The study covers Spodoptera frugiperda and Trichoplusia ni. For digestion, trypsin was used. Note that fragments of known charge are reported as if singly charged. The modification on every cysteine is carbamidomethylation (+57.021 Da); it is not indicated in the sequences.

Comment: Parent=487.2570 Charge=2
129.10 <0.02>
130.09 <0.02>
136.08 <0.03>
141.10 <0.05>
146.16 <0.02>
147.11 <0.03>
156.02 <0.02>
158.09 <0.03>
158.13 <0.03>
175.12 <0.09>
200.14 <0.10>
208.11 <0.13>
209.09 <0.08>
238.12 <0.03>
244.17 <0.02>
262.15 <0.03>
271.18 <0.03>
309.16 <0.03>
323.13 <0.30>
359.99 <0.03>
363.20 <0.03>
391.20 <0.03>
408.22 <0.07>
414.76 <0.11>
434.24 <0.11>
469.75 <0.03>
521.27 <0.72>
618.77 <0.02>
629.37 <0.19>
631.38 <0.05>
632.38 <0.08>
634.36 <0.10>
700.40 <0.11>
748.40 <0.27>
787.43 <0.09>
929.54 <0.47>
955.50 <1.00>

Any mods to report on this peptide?
No, none to report.

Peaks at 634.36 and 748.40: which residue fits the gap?
Between the peaks lies a gap of 114.04, matching asparagine (N), for which the residue mass is 114.04.

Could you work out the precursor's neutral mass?
972.499 Da, calculated as (m/z − 1.00728) × 2.

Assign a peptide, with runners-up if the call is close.
QPNISATSR
Match confidence: 0.99
Alternatives: nothing close

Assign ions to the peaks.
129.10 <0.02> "?"
130.09 <0.02> "?"
136.08 <0.03> "?"
141.10 <0.05> "?"
146.16 <0.02> "?"
147.11 <0.03> "?"
156.02 <0.02> "?"
158.09 <0.03> "y1-17"
158.13 <0.03> "?"
175.12 <0.09> "y1"
200.14 <0.10> "?"
208.11 <0.13> "b2-18"
209.09 <0.08> "b2-17"
238.12 <0.03> "?"
244.17 <0.02> "?"
262.15 <0.03> "y2"
271.18 <0.03> "?"
309.16 <0.03> "?"
323.13 <0.30> "b3-17"
359.99 <0.03> "?"
363.20 <0.03> "y3"
391.20 <0.03> "?"
408.22 <0.07> "?"
414.76 <0.11> "?"
434.24 <0.11> "y4"
469.75 <0.03> "?"
521.27 <0.72> "y5"
618.77 <0.02> "?"
629.37 <0.19> "?"
631.38 <0.05> "?"
632.38 <0.08> "?"
634.36 <0.10> "y6"
700.40 <0.11> "?"
748.40 <0.27> "y7"
787.43 <0.09> "?"
929.54 <0.47> "?"
955.50 <1.00> "?"